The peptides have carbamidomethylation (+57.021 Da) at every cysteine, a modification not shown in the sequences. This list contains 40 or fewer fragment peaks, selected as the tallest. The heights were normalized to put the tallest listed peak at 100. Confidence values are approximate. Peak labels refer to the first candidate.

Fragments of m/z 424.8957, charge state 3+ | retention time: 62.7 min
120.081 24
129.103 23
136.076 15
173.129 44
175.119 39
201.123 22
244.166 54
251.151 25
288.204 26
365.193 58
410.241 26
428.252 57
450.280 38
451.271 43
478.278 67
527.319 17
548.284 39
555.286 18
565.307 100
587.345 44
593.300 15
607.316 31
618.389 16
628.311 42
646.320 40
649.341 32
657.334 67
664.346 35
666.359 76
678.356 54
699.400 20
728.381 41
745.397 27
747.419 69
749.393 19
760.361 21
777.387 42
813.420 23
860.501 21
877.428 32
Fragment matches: y1 (175.119), y2 (288.204), y3 (451.271), y4 (565.307), y5 (666.359), b2 (251.151), b4 (365.193), b5 (478.278), b6 (607.316), y4-NH3 (548.284), y6-H2O (777.387), a5 (450.280), immonium Y (136.076)
Assignment: HLGGLETNYIR (high, 99%)
Mods: none; Elemental formula: C56H89N17O17; Backbone bonds with an ion: 8 of 10; Order not fixed by the main ion series: H1-L2

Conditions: Species in the dataset: Homo sapiens and Toxoplasma gondii RH. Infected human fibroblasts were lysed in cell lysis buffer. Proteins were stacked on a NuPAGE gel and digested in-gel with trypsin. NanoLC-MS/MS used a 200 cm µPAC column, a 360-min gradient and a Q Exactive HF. Conditions of this sample: strain: RH AP2XII-1 mAID / AP2XI-2 mAID; material: infected human foreskin fibroblast cells; genotype: AP2XII-1 and AP2XI-2 conditional double knockdown (auxin-inducible degron); treatment: indole-3-acetic acid (AP2 depletion); time: 48 h; medium: DMEM with 10% fetal bovine serum. The proteins were cleaved with trypsin. Data were collected on Q Exactive HF.